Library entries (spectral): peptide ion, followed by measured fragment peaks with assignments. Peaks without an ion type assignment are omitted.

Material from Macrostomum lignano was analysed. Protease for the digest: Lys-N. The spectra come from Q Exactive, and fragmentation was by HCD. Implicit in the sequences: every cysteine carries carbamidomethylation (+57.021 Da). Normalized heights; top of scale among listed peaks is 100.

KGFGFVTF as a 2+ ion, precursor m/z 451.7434
120.081 100 Imm-F
166.087 75 y1
177.103 3 int. GF-CO
201.124 4 int. VT
205.098 5 int. GF
249.124 6 y2-H2O
262.119 6 int. GFG
267.134 30 y2
315.182 3 b3-H2O
333.192 4 b3
348.192 3 y3-H2O
352.166 4 int. FGF
390.214 5 b4
409.188 6 int. GFGF
509.289 5 a5
519.273 3 b5-H2O
537.283 24 b5
608.357 15 a6
618.341 4 b6-H2O
636.352 21 b6
709.404 3 a7
719.388 6 b7-H2O
737.400 5 b7
How sure: 99%

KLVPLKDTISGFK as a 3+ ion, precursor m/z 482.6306
101.108 5 a1
120.081 38 Imm-F
129.103 100 y1-H2O
130.087 12 y1-NH3
147.113 16 y1
197.129 5 int. VP
211.145 9 b4-NH3++
225.160 11 b2-NH3
242.187 5 b2
294.181 5 y2
323.244 6 b3-H2O
324.228 7 b3-NH3
339.239 5 int. PLK
341.255 9 b3
351.203 7 y3
438.235 20 y4
448.249 4 y8++
551.322 6 y5
553.317 24 y10++
652.368 10 y6
767.395 22 y7
895.490 15 y8
1008.574 6 y9
1105.627 6 y10
How sure: 99%

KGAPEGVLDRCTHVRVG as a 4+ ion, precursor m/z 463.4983
101.072 18 int. GA-CO
102.056 33 Imm-E
110.072 31 Imm-H
129.066 10 int. GA
169.098 19 b2-NH3
199.108 28 int. PE-CO
227.103 25 int. PE
240.135 18 b3-NH3
257.161 11 b3
284.125 16 int. PEG
331.209 11 y3
354.214 14 b4
404.882 11 y10+++
430.278 30 y4
459.241 12 precursor-NH3++++
492.762 36 y8++
523.252 9 b6-NH3
532.277 57 y14+++
540.279 24 b6
550.275 29 y9++
567.339 10 y5
598.306 11 y10-NH3++
606.818 94 y10++
656.352 13 y11++
684.863 100 y12++
740.379 16 y13-H2O++
749.385 67 y13++
797.911 32 y14++
How sure: 99%

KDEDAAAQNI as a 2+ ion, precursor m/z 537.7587
101.072 35 Imm-Q
132.102 34 y1
200.103 25 int. AQ
226.119 10 b2-H2O
229.119 48 y2-NH3
243.109 11 int. QN
244.130 17 b2
246.145 44 y2
351.159 10 b7++
356.193 10 y3-H2O
373.172 11 b3
488.200 19 b4
541.226 12 b5-H2O
559.237 35 b5
602.281 10 a6
612.263 16 b6-H2O
630.274 100 b6
683.301 10 b7-H2O
701.312 50 b7
829.370 27 b8
943.413 9 b9
How sure: 99%